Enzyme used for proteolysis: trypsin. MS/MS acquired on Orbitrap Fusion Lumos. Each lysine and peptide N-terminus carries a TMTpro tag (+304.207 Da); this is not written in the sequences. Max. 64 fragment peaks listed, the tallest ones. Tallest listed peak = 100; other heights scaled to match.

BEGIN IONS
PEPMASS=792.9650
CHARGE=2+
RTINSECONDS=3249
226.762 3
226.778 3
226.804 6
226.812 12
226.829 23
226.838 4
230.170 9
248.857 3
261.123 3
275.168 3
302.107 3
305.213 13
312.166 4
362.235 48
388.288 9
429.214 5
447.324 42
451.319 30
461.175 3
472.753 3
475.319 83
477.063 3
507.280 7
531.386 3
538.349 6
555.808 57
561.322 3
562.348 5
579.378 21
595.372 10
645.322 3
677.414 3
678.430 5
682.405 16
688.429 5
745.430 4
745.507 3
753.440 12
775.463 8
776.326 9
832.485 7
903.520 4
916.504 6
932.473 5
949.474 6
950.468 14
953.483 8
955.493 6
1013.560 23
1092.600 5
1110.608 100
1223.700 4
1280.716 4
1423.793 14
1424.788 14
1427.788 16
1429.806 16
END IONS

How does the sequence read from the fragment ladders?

The precursor at m/z 792.9650, charge 2+, has a neutral mass of 1583.915 Da.

For the y series, read from the C-terminus and start from water plus a proton (19.018):
y1 451.319: +432.301 = K(+304.21)
y2 538.349: +87.030 = S
y3 595.372: +57.023 = G
y4 682.405: +87.033 = S
y5 753.440: +71.035 = A
y6 916.504: +163.064 = Y
y7 1013.560: +97.056 = P
y8 1110.608: +97.048 = P
y9 1223.700: +113.092 = L/I
Interval from the last y ion to the full peptide (MH+): 361.22 = G with the terminal +304.21

Reading from the N-terminal end, the b series starts at a proton (1.007):
b1 362.235: +361.228 = G with the terminal +304.21
b2 475.319: +113.084 = L/I
b ion 832.485: +357.166 = residues left unassigned
b ion 903.520: +71.035 = A

The peptide GIPPYASGSK is the match, with a theoretical mass of 1583.917 Da. The steps do not tell L from I, so the letters chosen there are not shown by the ladders.

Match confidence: 99%
Fragment matches: int(PY) 261.123 | cleaved tag 305.213 | b1 362.235 | int(PPYA) 429.214 | a2 447.324 | y1 451.319 | b2 475.319 | y7(2+) 507.280 | y2 538.349 | y8(2+) 555.808 | y3 595.372 | y4 682.405 | y5 753.440 | b5 832.485 | b6 903.520 | y6 916.504 | y7 1013.560 | y8-H2O 1092.600 | y8 1110.608 | y9 1223.700